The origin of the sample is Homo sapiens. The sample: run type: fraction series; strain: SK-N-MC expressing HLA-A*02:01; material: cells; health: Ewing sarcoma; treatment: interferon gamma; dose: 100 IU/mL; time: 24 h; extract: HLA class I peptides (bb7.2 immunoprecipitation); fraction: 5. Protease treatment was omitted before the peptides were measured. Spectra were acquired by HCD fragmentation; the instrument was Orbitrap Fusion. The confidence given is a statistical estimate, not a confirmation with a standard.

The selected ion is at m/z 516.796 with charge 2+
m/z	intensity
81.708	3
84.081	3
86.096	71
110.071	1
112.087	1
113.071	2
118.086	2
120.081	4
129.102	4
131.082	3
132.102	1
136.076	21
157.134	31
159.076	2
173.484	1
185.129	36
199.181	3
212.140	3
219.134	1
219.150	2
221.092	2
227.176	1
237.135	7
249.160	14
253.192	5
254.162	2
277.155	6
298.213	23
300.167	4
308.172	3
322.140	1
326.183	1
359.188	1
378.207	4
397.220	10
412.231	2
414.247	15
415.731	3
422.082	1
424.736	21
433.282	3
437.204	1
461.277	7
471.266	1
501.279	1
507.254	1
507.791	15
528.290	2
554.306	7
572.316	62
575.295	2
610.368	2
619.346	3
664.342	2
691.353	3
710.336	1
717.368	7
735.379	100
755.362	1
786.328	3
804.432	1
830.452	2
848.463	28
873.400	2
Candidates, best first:
1. ALIYGTPRAA	90%
PTMs: none; Chemical formula: C47H77N13O13; Calculated monoisotopic mass: 1031.5764 Da; Backbone bonds with an ion: 4 of 9; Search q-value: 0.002; Observed mass: 1031.577 Da; Residues the ladder does not order: A1-L2, G5-T6, P7-A10
Matched peaks: 735.379 y(7), 86.096 immonium L/I, 572.316 y(6), 185.129 b(2), 157.134 a(2), 848.463 y(8), 298.213 b(3), 136.076 immonium Y, 424.736 y(8)++, 507.791 precursor-H2O++, 414.247 y(4), 249.160 int. IY-CO, 397.220 y(4)-NH3, 461.277 b(4), 554.306 y(6)-H2O, 717.368 y(7)-H2O, 277.155 int. IY, 300.167 y(3)-NH3, 131.082 int. GT-CO, 619.346 b(6), 199.181 int. LI-CO, 433.282 a(4), 415.731 y(8)-H2O++, 159.076 int. GT, 830.452 y(8)-H2O, 221.092 int. YG, 412.231 int. GTPR, 254.162 int. PR, 227.176 int. LI, 322.140 int. YGT, 359.188 y(7)-H2O++, 112.087 immonium R-NH3